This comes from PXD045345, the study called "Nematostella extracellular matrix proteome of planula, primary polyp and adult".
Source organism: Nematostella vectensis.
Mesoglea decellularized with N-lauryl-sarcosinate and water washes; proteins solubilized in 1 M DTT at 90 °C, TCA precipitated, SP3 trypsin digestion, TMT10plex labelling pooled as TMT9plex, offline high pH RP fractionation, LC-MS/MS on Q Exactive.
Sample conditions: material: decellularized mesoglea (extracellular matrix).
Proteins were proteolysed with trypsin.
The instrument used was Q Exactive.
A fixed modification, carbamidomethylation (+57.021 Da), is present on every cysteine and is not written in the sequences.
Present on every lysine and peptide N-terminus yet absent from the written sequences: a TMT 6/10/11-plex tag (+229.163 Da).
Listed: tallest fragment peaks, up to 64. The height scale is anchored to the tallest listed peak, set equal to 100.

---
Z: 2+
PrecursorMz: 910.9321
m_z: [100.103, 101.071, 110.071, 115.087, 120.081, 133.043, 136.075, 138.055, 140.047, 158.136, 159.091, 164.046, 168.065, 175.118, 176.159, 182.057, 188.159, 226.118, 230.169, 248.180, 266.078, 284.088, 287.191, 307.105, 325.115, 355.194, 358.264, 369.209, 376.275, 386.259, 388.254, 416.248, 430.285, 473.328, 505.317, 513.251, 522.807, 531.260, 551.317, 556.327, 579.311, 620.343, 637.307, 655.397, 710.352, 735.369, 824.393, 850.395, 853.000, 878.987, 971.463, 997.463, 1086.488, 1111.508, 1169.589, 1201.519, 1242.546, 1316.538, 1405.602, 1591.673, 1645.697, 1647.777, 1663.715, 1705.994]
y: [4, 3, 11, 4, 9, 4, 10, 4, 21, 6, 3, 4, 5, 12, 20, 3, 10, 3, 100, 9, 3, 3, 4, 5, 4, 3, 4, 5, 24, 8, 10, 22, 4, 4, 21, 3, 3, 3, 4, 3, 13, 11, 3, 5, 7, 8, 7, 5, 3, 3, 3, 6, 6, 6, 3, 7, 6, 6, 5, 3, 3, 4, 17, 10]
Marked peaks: {"y1 +K": 376.275, "y2 +E": 505.317, "y3 +D": 620.343, "y4 +D": 735.369, "y5 +D": 850.395, "y6 +F": 997.463, "y7 +N": 1111.508, "y8 +M": 1242.546, "y9 +Y": 1405.602, "b1 +W": 416.248, "b2 +Y": 579.311, "b3 +M": 710.352, "b4 +N": 824.393, "b5 +F": 971.463, "b6 +D": 1086.488, "b7 +D": 1201.519, "b8 +D": 1316.538, "y1-H2O": 358.264, "a1": 388.254, "a2": 551.317, "imm F": 120.081, "imm Y": 136.075, "imm W": 159.091, "tag ion": 230.169}
Putative IDs:
* WYMNFDDDEK, probability 0.99
Formula: C77[13C]8H119N15[15N]2O25S
Monoisotopic mass: 1819.8493 Da
Mass error: +0.2 ppm
Share of listed intensity explained: 57%
Backbone bonds with an ion: 9 of 9
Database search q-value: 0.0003
Protein: AP complex subunit sigma (NEMVEDRAFT_v1g101531, A7S269)
Protein positions: 19-28
Protein's organism: Nematostella vectensis
Precursor neutral mass: 1819.850 Da
Order taken from the database: none